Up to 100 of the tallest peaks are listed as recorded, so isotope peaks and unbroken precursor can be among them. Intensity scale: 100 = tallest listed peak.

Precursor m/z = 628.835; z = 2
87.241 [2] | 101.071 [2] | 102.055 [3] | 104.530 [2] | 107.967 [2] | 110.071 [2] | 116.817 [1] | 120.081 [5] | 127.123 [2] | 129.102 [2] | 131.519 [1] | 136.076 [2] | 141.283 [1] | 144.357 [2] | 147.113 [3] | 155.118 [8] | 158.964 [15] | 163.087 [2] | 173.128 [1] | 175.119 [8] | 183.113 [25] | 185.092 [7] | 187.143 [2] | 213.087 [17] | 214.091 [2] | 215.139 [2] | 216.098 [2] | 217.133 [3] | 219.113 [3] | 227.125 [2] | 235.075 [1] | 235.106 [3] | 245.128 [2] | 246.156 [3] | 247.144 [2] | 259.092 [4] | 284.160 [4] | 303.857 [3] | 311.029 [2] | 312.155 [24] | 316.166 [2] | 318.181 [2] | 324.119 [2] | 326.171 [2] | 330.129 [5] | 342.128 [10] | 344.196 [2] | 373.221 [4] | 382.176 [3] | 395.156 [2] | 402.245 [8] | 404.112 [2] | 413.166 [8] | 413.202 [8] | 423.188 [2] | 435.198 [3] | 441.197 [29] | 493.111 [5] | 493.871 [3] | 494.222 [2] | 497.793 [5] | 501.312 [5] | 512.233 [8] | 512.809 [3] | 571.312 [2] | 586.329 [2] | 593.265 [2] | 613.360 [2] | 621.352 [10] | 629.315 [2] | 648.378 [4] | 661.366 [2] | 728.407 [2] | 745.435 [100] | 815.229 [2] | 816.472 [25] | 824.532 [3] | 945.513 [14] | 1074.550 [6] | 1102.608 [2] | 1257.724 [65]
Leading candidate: [+26.0157]-VGEEAPFVGVAR [fairly high]
PTMs: an acetaldehyde adduct on the N-terminus
Share of listed intensity explained: 58%
Backbone bonds with an ion: 9 of 11
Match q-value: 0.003
Organism: Nitrososphaera viennensis
Neutral mass: 1255.655 Da
Peaks accounted for:
- 102.055: imm. E
- 120.081: imm. F
- 155.118: a2
- 175.119: y1
- 183.113: b2
- 217.133: internal PF-28
- 245.128: internal PF
- 246.156: y2
- 247.144: internal FV
- 259.092: internal EE
- 284.160: a3
- 312.155: b3
- 316.166: internal APF
- 330.129: internal EEA
- 344.196: internal PFV
- 373.221: y7^2+
- 402.245: y4
- 413.202: a4
- 423.188: b4-18
- 441.197: b4
- 494.222: b5-18
- 501.312: y5
- 512.233: b5
- 648.378: y6
- 728.407: y7-17
- 745.435: y7
- 816.472: y8
- 945.513: y9
- 1074.550: y10

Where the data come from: Source species: Nitrososphaera viennensis EN76. Sample details: strain: EN76; material: membrane fraction; medium: freshwater medium with ammonium chloride and pyruvate; setting: continuous bioreactor culture; extract: n-dodecyl-beta-D-maltoside solubilised membrane proteins, gel bands. Peptides were generated by digestion with trypsin. These spectra were measured on Q Exactive HF. Peaks come from MaxQuant's processed lists, in which most multiply charged fragments are given as 1+.